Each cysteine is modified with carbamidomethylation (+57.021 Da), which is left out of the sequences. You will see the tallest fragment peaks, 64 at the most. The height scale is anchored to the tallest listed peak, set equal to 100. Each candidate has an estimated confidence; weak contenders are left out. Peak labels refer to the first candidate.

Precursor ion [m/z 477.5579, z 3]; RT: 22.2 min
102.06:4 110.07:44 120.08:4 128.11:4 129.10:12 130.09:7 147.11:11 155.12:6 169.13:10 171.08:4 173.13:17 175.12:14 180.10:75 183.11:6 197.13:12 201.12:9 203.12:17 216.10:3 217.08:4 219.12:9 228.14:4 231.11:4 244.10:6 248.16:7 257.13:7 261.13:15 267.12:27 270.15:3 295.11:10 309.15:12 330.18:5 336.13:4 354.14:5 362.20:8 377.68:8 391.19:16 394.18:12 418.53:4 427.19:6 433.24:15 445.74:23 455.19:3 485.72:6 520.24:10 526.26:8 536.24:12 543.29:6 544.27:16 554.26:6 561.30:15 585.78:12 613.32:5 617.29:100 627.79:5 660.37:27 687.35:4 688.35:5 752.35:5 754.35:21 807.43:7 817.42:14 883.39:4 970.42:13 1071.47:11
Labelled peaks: {"y1 +R": 175.12, "y3 +SE": 391.19, "y4 +E": 520.24, "y5 +P": 617.29, "y5^2": 309.15, "y6 +H": 754.35, "y6^2": 377.68, "y7 +E": 883.39, "y8 +S": 970.42, "y8^2": 485.72, "y9 +T": 1071.47, "y9^2": 536.24, "y10^2 +V": 585.78, "b2 +LM[+15.9949]": 261.13, "b2-64": 197.13, "b6-64": 613.32, "internal SEH-18": 336.13, "internal SEH": 354.14, "internal TSEH": 455.19, "immonium E": 102.06, "immonium H": 110.07}
Interpretation: LM[+15.9949]VTSEHPESER, firm, 99%
Modified residues: oxidation on M2
Elemental formula: C58H95N17O23S
Theoretical neutral mass: 1429.6507 Da
Precursor error: +0.8 ppm
Intensity explained: 42%
Backbone bonds with an ion: 9 of 11
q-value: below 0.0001
Protein's organism: Dicentrarchus labrax

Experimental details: Organism: Dicentrarchus labrax. Sample conditions: material: liver; time: 85 days of feeding. The enzyme used for digestion was trypsin. Run on Q Exactive.